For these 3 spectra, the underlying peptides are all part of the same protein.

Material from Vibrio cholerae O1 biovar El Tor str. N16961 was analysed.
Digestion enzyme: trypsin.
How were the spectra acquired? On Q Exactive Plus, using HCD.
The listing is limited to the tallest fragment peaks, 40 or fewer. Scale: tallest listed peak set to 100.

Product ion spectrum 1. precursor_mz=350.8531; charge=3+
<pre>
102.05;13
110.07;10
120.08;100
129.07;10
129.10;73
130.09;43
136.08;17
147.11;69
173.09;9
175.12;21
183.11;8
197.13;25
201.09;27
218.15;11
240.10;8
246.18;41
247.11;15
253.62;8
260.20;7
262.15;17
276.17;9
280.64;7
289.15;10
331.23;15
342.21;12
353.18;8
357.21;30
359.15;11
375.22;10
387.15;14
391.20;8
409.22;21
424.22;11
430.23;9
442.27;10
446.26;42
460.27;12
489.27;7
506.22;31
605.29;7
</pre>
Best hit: FKDDVAEVK
Probability: 99%
Peak assignments:
102.05 → imm. E
120.08 → imm. F
129.10 → y1-H2O
130.09 → y1-NH3
147.11 → y1
173.09 → int(AE-CO)
201.09 → int(AE)
246.18 → y2
253.62 → b4++
276.17 → b2
357.21 → y3-H2O
359.15 → int(KDD)
375.22 → y3
391.20 → b3
446.26 → y4
506.22 → b4
605.29 → b5

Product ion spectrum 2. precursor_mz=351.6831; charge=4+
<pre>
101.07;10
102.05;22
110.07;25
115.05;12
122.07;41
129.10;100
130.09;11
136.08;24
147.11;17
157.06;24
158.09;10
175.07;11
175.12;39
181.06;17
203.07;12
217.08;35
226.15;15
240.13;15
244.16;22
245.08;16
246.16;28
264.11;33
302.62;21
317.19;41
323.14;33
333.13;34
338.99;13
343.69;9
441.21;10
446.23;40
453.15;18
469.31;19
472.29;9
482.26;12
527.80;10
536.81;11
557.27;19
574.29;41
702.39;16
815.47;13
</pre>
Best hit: SDEEKLKQEAAR
Probability: 99%
Peak assignments:
101.07 → imm. Q
102.05 → imm. E
158.09 → y1-NH3
175.07 → a2
175.12 → y1
203.07 → b2
246.16 → y2
317.19 → y3
446.23 → y4
472.29 → y8++
527.80 → y9-H2O++
536.81 → y9++
557.27 → y5-NH3
574.29 → y5
702.39 → y6
815.47 → y7

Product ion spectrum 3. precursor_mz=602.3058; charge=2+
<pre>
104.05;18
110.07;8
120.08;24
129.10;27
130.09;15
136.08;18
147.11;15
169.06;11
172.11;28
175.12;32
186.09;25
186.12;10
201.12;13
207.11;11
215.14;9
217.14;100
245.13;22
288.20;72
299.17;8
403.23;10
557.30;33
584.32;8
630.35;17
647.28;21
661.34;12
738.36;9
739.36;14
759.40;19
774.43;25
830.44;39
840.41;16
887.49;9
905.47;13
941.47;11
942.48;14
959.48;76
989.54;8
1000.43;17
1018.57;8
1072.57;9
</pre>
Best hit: MIEAENIDLR
Probability: 99%
Peak assignments:
104.05 → imm. M
175.12 → y1
217.14 → a2
245.13 → b2
288.20 → y2
403.23 → y3
630.35 → y5
759.40 → y6
830.44 → y7
941.47 → y8-H2O
959.48 → y8
1072.57 → y9

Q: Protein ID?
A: Translation initiation factor IF-2 (infB, Q9KU80).

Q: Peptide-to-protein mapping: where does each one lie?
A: SDEEKLKQEAAR (172-183), MIEAENIDLR (765-774), FKDDVAEVK (856-864).

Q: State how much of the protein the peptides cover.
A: 3% (31 of 898 residues).